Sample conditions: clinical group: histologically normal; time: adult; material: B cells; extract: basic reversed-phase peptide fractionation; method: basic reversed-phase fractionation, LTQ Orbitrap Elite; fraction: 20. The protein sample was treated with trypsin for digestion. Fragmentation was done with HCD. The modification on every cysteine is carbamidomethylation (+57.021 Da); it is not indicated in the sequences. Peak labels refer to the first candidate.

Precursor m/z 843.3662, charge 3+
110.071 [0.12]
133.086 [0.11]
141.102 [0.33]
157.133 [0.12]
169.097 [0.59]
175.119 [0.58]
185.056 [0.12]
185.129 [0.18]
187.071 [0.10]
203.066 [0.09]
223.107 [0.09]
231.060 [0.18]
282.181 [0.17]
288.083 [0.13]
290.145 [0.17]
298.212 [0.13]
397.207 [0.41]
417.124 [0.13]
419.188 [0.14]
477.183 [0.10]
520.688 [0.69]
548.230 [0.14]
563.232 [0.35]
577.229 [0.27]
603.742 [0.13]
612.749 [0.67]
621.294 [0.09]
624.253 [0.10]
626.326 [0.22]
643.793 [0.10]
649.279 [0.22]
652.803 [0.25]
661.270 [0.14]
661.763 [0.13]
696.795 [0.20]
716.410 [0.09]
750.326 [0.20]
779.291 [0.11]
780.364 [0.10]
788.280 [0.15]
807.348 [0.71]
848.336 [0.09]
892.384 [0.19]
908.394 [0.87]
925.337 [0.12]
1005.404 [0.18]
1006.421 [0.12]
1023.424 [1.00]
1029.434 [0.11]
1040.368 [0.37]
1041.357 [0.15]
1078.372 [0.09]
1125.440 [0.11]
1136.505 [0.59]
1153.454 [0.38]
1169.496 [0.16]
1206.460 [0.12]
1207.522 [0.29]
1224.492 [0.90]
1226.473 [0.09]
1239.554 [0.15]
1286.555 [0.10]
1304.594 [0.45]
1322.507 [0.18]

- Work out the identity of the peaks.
  y9 1023.424, b11 1224.492, y8 908.394, y7 807.348, b9²⁺ 520.688, b11²⁺ 612.749, y10 1136.505, int. AP 169.097, y1 175.119, y12 1304.594, int. DLAP 397.207, b10 1153.454, b9 1040.368, int. AP-CO 141.102, b10²⁺ 577.229, y12²⁺ 652.803, y5 649.279, b13²⁺ 696.795, y6 750.326, b2 231.060, y9-H2O 1005.404, int. LA 185.129, int. LAP 282.181, y2 290.145, b7 788.280, y4 548.230, b12²⁺ 661.270, y3 419.188, b4 417.124, b11-H2O²⁺ 603.742, b3 288.083, imm H 110.071, b8 925.337, int. LA-CO 157.133, y12-H2O²⁺ 643.793, int. GE 187.071, int. SHHD 477.183, a2 203.066

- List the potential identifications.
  {"DN[Deamidated]GEFSHHDLAPALDTGTTEEDR": "99%"}

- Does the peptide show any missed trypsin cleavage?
  Zero missed sites.

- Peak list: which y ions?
  y1, y2, y3, y4, y5, y6, y7, y8, y9, y10 and y12.